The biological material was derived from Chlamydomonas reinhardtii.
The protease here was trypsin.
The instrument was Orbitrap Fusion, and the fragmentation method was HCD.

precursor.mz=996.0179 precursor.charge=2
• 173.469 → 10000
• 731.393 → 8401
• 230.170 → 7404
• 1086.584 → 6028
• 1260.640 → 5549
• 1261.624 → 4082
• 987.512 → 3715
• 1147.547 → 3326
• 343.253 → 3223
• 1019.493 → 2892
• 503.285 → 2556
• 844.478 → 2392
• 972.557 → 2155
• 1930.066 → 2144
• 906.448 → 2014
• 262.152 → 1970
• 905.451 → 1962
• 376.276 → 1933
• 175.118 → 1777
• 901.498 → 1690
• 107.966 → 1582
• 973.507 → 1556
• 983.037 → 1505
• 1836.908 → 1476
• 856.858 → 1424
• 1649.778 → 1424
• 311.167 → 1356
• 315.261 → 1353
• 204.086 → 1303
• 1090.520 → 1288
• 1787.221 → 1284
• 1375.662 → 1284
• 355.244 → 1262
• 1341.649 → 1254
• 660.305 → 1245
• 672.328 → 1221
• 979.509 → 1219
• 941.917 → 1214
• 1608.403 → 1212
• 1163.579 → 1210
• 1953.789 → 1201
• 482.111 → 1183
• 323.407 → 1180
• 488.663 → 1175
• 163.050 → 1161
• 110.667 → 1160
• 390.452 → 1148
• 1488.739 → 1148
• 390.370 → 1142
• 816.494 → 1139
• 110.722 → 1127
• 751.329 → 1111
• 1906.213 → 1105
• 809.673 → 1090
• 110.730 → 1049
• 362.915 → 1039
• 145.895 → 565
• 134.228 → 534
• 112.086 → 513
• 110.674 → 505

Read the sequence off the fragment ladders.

Precursor at m/z 996.0179 and 2+, hence neutral mass 1990.021 Da.

y series, C-terminal end first, starting from the mass of water plus a proton (19.018):
y1 175.118: +156.100 = R
y2 262.152: +87.034 = S
y 905.451: +643.299 = a gap, left open
y 1019.493: +114.042 = N
y 1090.520: +71.027 = A
y 1147.547: +57.027 = G
y 1260.640: +113.093 = L/I
y 1375.662: +115.022 = D
y 1488.739: +113.077 = L/I
MH+ minus the last y ion: 502.29 = a gap that could be C(+57.02) + L/I, or S + W, after taking off the terminal +229.16

b fragments, read from the N-terminus, starting with one proton (1.007):
b1 343.253: +342.246 = L/I with the terminal +229.16
b2 503.285: +160.032 = C(+57.02)
b4 731.393: +228.108 = a gap that could be D + L/I, or E + V, or M + P
b5 844.478: +113.085 = L/I
b6 901.498: +57.020 = G
b8 1086.584: +185.086 = a gap that could be A + N, or G + Q

These singly charged ions give only part of the sequence: (tmt)-LC(cam)LDLGAN{643.299}SR. L is written for L/I.

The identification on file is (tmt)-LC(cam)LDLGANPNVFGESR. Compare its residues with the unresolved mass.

The gap of 643.299 is PNVFGE, calculated 643.297.
Whole peptide: calculated 1990.015 Da, measured 1990.021.

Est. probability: 0.99
Interpreted peaks: immonium R-NH3 = 112.086, y1 = 175.118, intact tag = 230.170, y2 = 262.152, a1 = 315.261, b1 = 343.253, b2 = 503.285, b4 = 731.393, b5 = 844.478, b6 = 901.498, y8 = 905.451, y8 13C = 906.448, b7 = 972.557, p-NH3 2+ = 987.512, y9 = 1019.493, b8 = 1086.584, y10 = 1090.520, y11 = 1147.547, y12 = 1260.640, y13 = 1375.662, y14 = 1488.739